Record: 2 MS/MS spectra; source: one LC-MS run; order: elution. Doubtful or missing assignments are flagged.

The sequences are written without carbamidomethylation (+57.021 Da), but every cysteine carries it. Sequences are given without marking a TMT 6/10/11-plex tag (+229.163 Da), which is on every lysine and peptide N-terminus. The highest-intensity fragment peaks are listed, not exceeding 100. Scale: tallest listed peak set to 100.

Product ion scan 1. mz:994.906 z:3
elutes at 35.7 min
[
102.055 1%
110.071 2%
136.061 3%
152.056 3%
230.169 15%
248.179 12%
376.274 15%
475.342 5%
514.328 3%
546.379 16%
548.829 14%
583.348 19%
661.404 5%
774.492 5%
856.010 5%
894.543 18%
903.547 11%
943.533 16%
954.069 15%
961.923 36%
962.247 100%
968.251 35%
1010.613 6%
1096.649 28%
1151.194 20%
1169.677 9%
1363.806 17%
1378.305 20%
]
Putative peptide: none found

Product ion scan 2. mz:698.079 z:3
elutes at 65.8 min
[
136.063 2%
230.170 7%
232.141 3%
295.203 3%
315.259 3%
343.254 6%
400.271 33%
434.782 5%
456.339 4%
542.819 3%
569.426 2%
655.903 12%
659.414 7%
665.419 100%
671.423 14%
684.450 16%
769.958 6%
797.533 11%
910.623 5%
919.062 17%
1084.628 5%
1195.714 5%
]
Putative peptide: IILDLISES(ph)PIKGR (almost certain, 98%)
Matched intensity: 85%
Peak assignments: 232.141 = y2 +GR, 295.203 = y3 2+ +K, 400.271 = y5 2+ +PI, 343.254 = b1 +I, 456.339 = b2 +I, 569.426 = b3 +L, 684.450 = b4 +D, 797.533 = b5 +L, 910.623 = b6 +I, 434.782 = y6-H3PO4 2+, 1084.628 = y8-H3PO4, 542.819 = y8-H3PO4 2+, 655.903 = y10-H3PO4 2+, 769.958 = y12-H3PO4 2+, 1195.714 = b9-H3PO4, 315.259 = a1, 665.419 = prec-H3PO4 3+, 230.170 = whole tag

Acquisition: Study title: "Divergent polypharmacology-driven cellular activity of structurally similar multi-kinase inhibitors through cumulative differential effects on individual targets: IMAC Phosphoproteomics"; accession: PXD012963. The sample analysed here came from Homo sapiens. Sample details: strain: NCI-H1155; material: cells; health: lung cancer cell line; dose: 1 µM; time: 3 h; extract: IMAC phosphopeptide enrichment; tmt channels: DMSO vehicle, foretinib, cabozantinib (duplicates each). The enzyme used for digestion was trypsin. Instrument | Q Exactive.